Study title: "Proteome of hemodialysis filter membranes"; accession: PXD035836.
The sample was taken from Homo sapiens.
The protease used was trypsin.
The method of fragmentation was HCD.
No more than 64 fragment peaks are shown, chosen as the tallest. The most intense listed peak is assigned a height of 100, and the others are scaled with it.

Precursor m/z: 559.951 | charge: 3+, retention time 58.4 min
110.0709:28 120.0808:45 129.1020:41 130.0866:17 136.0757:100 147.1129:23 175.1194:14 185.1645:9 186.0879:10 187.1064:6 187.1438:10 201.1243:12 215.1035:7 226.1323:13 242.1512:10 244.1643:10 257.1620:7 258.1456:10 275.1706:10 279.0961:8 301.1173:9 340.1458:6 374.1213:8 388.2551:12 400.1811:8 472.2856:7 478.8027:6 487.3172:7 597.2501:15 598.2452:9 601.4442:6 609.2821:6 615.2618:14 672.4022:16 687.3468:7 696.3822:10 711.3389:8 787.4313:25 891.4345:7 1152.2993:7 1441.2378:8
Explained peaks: imm(Y) 136.08 | y1-H2O 129.10 | y7 787.43 | y1 147.11 | y1-NH3 130.09 | y6 672.40 | b5-H2O 597.25 | b5 615.26 | y3 388.26 | y4++ 244.16 | b2 242.15 | y2-NH3 258.15 | internal-GQ 186.09 | y2 275.17 | internal-YD 279.10 | internal-EED 374.12 | internal-DGQV 400.18 | y4 487.32 | y2-H2O 257.16
Ranked matches: {"QLEEDLYDGQVLQK": "secure, 99%"}
Modifications: none
Theoretical neutral mass: 1676.8257 Da
Matched intensity: 59%
Order not fixed by the main ion series: Q1-L2, E3-D5, L6-Y7, G9-Q10